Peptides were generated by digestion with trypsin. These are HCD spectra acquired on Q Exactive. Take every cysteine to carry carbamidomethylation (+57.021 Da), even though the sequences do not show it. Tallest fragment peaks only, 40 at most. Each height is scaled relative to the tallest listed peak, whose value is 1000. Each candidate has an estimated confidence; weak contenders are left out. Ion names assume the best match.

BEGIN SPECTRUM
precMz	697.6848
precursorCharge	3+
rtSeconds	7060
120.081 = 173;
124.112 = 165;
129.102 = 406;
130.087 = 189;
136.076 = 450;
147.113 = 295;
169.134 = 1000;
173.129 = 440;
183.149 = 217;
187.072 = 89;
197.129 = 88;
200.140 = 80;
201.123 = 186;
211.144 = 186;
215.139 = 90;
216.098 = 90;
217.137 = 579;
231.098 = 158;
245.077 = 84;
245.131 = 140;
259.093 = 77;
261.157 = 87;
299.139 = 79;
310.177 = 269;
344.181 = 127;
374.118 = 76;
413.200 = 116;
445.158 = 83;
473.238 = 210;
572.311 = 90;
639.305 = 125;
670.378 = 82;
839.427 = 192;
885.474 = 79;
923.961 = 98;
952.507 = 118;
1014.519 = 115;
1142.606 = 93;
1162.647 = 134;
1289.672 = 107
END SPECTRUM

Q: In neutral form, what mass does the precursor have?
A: Result 2090.033 Da; calc: (m/z − 1.00728) × 3.

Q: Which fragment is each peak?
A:
120.08	imm(F)
129.10	y1-H2O+
130.09	y1-NH3+
136.08	imm(Y)
147.11	y1+
217.14	a2+
245.13	b2+
310.18	y2+
374.12	internal DEE
445.16	internal ADEE
473.24	y3+
572.31	y4+
885.47	y7+
923.96	y15++
1014.52	y8+
1142.61	y9+
1289.67	y10+

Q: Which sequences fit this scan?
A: IMADEELFKELEAVYYK
Confidence: 0.99
Could also be: none close